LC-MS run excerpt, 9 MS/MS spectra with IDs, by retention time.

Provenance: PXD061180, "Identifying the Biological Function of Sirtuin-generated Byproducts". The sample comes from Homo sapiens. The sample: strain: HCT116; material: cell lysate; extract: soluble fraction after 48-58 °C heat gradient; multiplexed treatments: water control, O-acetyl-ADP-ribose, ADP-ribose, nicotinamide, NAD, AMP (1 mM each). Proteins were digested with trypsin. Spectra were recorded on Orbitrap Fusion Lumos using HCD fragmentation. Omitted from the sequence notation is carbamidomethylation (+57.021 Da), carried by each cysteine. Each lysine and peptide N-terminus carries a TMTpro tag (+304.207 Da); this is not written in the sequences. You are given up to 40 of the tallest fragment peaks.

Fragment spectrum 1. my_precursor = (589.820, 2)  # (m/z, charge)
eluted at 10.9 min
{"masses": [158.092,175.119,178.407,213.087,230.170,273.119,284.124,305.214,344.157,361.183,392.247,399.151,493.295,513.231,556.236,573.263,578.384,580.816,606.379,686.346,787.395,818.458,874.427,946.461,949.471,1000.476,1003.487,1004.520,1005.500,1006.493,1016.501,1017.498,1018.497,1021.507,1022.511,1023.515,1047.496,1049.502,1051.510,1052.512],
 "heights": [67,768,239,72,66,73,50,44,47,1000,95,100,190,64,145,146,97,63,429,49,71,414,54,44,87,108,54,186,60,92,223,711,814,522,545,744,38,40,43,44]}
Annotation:
175.119: y1
361.183: y3
573.263: y5
686.346: y6
787.395: y7
392.247: b1
493.295: b2
606.379: b3
818.458: b5
1004.520: b7
158.092: y1-NH3
273.119: y2-NH3
344.157: y3-NH3
556.236: y5-NH3
578.384: a3
580.816: p-H2O 2+
213.087: int PD
284.124: int PDA
399.151: int PDAD
305.214: intact tag
Ranking:
- STLPDADR [99%]
Monoisotopic mass: 1177.6264 Da; Source protein: Alpha-actinin-4 (ACTN4, O43707); Location: 575-582

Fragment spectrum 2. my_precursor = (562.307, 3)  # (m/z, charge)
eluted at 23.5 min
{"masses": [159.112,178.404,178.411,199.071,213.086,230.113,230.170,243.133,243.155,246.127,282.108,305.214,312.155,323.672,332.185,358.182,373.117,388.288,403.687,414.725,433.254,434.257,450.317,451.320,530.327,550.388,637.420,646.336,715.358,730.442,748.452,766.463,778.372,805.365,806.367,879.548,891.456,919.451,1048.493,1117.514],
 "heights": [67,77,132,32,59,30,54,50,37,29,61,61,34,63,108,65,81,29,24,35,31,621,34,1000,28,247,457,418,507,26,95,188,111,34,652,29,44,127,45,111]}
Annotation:
451.320: y1
550.388: y2
637.420: y3
766.463: y4
879.548: y5
434.257: b1
646.336: b3
806.367: b4
919.451: b5
1048.493: b6
748.452: y4-H2O
1117.514: b7-H2O
778.372: a4
891.456: a5
213.086: int PD
243.133: int LE
373.117: int PDC
305.214: intact tag
Ranking:
- EPDCLESVK [99%]
Monoisotopic mass: 1683.8999 Da; Source protein: Protein timeless homolog (TIMELESS, Q9UNS1); Location: 28-36

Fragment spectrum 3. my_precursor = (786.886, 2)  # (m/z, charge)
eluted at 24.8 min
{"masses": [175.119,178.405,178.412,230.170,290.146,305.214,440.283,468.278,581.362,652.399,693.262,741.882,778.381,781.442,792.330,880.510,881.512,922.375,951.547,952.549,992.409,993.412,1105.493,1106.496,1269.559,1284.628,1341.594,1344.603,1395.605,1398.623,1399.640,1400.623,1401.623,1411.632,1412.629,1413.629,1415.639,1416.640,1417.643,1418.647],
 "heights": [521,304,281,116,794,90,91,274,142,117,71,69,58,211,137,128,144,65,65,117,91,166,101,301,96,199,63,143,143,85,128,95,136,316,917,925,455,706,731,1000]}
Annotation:
175.119: y1
290.146: y2
693.262: y6
792.330: y7
992.409: y9
1105.493: y10
468.278: b1
581.362: b2
652.399: b3
781.442: b4
880.510: b5
951.547: b6
440.283: a1
305.214: intact tag
881.512: b5 isotope
Ranking:
- YLAEVACGDDR [99%]
Monoisotopic mass: 1571.7574 Da; Source protein: 14-3-3 protein theta (YWHAQ, P27348); Location: 128-138

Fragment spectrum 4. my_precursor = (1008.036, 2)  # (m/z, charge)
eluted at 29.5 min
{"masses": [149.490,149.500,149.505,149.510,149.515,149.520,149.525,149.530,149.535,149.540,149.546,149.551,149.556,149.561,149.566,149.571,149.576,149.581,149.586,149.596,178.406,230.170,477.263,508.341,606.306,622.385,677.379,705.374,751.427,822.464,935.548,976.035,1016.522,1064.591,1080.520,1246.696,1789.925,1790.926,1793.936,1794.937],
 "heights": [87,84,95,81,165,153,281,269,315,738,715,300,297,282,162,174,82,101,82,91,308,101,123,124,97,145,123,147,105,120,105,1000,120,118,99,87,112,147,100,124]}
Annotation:
508.341: y2
622.385: y3
751.427: y4
822.464: y5
935.548: y6
1064.591: y7
477.263: b2
606.306: b3
705.374: b4
1080.520: b7
1246.696: y9-CH4SO
1016.522: b7-CH4SO
677.379: a4
976.035: p-CH4SO 2+
Ranking:
- GDEVM(ox)VELAENGK [90%]
Monoisotopic mass: 2014.0538 Da; Source protein: Myosin-10 (MYH10, P35580); Location: 55-67

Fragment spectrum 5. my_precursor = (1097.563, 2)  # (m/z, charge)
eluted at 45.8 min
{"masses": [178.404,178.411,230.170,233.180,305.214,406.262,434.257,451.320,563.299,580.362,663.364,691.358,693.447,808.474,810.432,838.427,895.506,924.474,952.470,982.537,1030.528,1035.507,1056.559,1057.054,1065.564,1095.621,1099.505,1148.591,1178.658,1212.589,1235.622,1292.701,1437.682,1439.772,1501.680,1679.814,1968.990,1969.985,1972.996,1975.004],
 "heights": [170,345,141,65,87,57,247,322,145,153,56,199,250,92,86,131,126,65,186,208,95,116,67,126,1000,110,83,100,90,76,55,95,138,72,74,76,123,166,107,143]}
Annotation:
451.320: y1
580.362: y2
693.447: y3
808.474: y4
895.506: y5
982.537: y6
1095.621: y7
434.257: b1
563.299: b2
691.358: b3
838.427: b4
952.470: b5
1099.505: b6
1212.589: b7
1501.680: b10
1178.658: y8-CH4SO
1292.701: y9-CH4SO
1439.772: y10-CH4SO
1035.507: b6-CH4SO
1148.591: b7-CH4SO
1235.622: b8-CH4SO
1437.682: b10-CH4SO
1679.814: b12-CH4SO
406.262: a1
663.364: a3
810.432: a4
924.474: a5
1065.564: p-CH4SO 2+
305.214: intact tag
Ranking:
- EEQFNM(ox)LSSDLEK [99%]
Monoisotopic mass: 2193.1120 Da; Source protein: CAP-Gly domain-containing linker protein 1 (CLIP1, P30622); Location: 885-897

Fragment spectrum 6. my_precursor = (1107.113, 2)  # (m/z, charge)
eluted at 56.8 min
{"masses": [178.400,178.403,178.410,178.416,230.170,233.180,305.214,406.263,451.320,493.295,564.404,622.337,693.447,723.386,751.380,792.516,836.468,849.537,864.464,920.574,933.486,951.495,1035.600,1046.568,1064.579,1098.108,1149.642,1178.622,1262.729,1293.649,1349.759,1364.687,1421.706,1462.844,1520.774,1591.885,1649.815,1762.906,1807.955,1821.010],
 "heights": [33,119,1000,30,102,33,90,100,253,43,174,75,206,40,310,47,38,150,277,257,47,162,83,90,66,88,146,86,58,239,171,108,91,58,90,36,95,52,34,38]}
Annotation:
451.320: y1
564.404: y2
693.447: y3
792.516: y4
849.537: y5
920.574: y6
1035.600: y7
1149.642: y8
1262.729: y9
1349.759: y10
1462.844: y11
1591.885: y12
1807.955: y14
406.263: b1
493.295: b2
622.337: b3
751.380: b4
864.464: b5
951.495: b6
1064.579: b7
1178.622: b8
1293.649: b9
1364.687: b10
1421.706: b11
1520.774: b12
1649.815: b13
1762.906: b14
933.486: b6-H2O
1046.568: b7-H2O
723.386: a4
836.468: a5
1098.108: p-H2O 2+
305.214: intact tag
Ranking:
- TSEEISLNDAGVELK [99%]
Monoisotopic mass: 2212.2084 Da; Source protein: Golgin subfamily B member 1 (GOLGB1, Q14789); Location: 648-662

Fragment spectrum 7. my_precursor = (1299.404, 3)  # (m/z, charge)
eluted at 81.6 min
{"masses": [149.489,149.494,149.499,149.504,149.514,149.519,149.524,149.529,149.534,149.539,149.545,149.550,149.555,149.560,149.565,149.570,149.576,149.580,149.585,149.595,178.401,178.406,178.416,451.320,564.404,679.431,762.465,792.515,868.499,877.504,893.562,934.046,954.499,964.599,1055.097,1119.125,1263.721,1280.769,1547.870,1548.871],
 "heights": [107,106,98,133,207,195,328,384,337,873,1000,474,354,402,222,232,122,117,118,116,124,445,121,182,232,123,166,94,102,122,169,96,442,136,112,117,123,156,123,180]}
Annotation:
451.320: y1
564.404: y2
679.431: y3
792.515: y4
893.562: y5
964.599: y6
1263.721: y9
1547.870: y12
1280.769: b6
1548.871: y12 isotope
Ranking:
- KEESVVGSVTQLNQQIGQVNNAATLDLK [90%]
Monoisotopic mass: 3895.1836 Da; Source protein: Glutamine and serine-rich protein 1 (QSER1, Q2KHR3); Location: 631-658

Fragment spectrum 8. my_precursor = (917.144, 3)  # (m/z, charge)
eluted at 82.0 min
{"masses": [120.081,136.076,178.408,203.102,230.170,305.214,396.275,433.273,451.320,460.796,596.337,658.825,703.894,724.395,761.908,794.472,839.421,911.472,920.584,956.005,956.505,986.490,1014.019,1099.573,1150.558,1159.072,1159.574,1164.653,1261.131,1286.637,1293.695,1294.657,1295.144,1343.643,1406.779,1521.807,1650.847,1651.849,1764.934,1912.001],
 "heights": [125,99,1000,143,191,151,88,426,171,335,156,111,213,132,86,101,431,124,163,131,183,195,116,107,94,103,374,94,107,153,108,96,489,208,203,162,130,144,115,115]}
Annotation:
451.320: y1
396.275: y4 2+
920.584: y5
460.796: y5 2+
1164.653: y7
1293.695: y8
1406.779: y9
703.894: y9 2+
1521.807: y10
1650.847: y11
956.005: y13 2+
1159.072: y16 2+
433.273: b1
596.337: b2
724.395: b3
839.421: b4
986.490: b5
1099.573: b6
1343.643: b8
1150.558: y16-NH3 2+
911.472: p-NH3 3+
120.081: imm F
136.076: imm Y
305.214: intact tag
956.505: y13 2+ isotope
1651.849: y11 isotope
Ranking:
- QYQDFLEDLEEDEAIRK [99%]
Monoisotopic mass: 2748.4103 Da; Source protein: 60S ribosomal export protein NMD3 (NMD3, Q96D46); Location: 438-454

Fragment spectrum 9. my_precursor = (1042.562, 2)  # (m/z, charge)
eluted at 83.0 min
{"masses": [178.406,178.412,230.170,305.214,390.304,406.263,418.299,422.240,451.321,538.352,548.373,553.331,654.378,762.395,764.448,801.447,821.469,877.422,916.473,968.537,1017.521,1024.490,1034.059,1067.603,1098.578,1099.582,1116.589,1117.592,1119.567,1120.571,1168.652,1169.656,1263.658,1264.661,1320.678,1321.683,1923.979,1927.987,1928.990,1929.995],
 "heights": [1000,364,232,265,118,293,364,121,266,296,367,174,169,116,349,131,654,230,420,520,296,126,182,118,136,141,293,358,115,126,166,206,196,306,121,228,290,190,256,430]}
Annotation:
451.321: y1
538.352: y2
764.448: y4
821.469: y5
968.537: y6
1067.603: y7
1168.652: y8
406.263: b1
553.331: b2
654.378: b3
801.447: b4
916.473: b5
1017.521: b6
1116.589: b7
1263.658: b8
1320.678: b9
1098.578: b7-H2O
1034.059: p-NH3 2+
305.214: intact tag
1099.582: b7-H2O isotope
1117.592: b7 isotope
1169.656: y8 isotope
Ranking:
- TFTFDTVFGPESK [99%]
Monoisotopic mass: 2083.1123 Da; Source protein: Kinesin-like protein KIF3A (KIF3A, Q9Y496); Location: 60-72